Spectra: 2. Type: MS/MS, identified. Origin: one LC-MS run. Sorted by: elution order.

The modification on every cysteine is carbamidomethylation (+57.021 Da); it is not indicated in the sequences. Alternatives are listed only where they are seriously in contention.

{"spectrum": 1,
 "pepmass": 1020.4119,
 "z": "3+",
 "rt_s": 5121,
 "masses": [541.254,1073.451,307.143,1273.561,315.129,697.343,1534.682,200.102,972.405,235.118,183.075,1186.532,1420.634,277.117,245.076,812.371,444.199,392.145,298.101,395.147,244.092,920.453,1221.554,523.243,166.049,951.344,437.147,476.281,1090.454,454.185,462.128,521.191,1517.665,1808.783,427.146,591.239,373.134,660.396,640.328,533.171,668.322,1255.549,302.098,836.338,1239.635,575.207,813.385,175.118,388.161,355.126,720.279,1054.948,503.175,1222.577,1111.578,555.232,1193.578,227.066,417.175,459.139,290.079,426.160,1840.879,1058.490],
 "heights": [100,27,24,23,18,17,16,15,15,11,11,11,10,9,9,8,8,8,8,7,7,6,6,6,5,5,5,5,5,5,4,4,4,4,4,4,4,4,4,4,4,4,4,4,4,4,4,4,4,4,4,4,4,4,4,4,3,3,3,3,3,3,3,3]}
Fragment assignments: 307.143 is y2, 444.199 is y3, 541.254 is y4, 640.328 is y5, 697.343 is y6, 812.371 is y7, 972.405 is y8, 1073.451 is y9, 1186.532 is y10, 1273.561 is y11, 1420.634 is y12, 1534.682 is y13, 1054.948 is y18^2+, 1090.454 is y19^2+, 200.102 is b2, 315.129 is b3, 591.239 is b5, 720.279 is b6, 951.344 is b8, 523.243 is y4-18, 1255.549 is y11-18, 1517.665 is y13-17, 183.075 is b2-17, 298.101 is b3-17, 426.160 is b4-18, 427.146 is b4-17, 227.066 is int. DE-18, 235.118 is int. PH, 244.092 is int. QD, 245.076 is int. DE, 277.117 is int. EF, 290.079 is int. EC, 302.098 is int. N[Deamidated]GE, 355.126 is int. QDE-18, 373.134 is int. QDE, 392.145 is int. DEF, 395.147 is int. PHC, 437.147 is int. FEC, 462.128 is int. N[Deamidated]GEC, 521.191 is int. DEFE
What it could be:
#1 AQDEFECAN[Deamidated]GECINFSLTCDGVPHCK	good
Modifications: deamidation on N9; Formula: C125H187N35O47S4; Backbone bonds with an ion: 18 of 25; Protein: Prolow-density lipoprotein receptor-related protein 1 (LRP1, Q07954); Organism: Homo sapiens; Observed mass: 3058.214 Da; Order not shown by the fragments: A1-Q2, E4-F5, N9-I13, C25-K26

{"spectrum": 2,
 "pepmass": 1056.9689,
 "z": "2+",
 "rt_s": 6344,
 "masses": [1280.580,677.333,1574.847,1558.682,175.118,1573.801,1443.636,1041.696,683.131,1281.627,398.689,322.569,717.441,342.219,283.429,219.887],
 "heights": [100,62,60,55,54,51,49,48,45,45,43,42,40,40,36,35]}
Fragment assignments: 175.118 is y1, 677.333 is y5, 1280.580 is y11, 1443.636 is y12, 1558.682 is y13
What it could be:
#1 APEAWDYGQGFVN[Deamidated]EEMIR	good
Modifications: deamidation on N13; Formula: C94H133N23O31S; Backbone bonds with an ion: 5 of 17; Protein: NADH-cytochrome b5 reductase 3 (CYB5R3, P00387); Organism: Homo sapiens; Observed mass: 2111.923 Da; Order not shown by the fragments: A1-W5, G8-N13, E14-I17

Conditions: Organism: Homo sapiens. Label-free quantitative proteomics of organelle (mitochondria)-enriched fractions of retinal pigment epithelium from human donor eyes, comparing donors without AMD (Minnesota Grading System stage 1) with donors with early AMD (stage 2). The aim is to find dysregulation of the RPE mitochondrial proteome during the transition from healthy aging to early AMD. The sample: material: retinal pigment epithelium, organelle-enriched fraction; clinical group: early AMD (Minnesota Grading System stage 2). Digestion enzyme: trypsin. Acquisition was done on Orbitrap Fusion Lumos.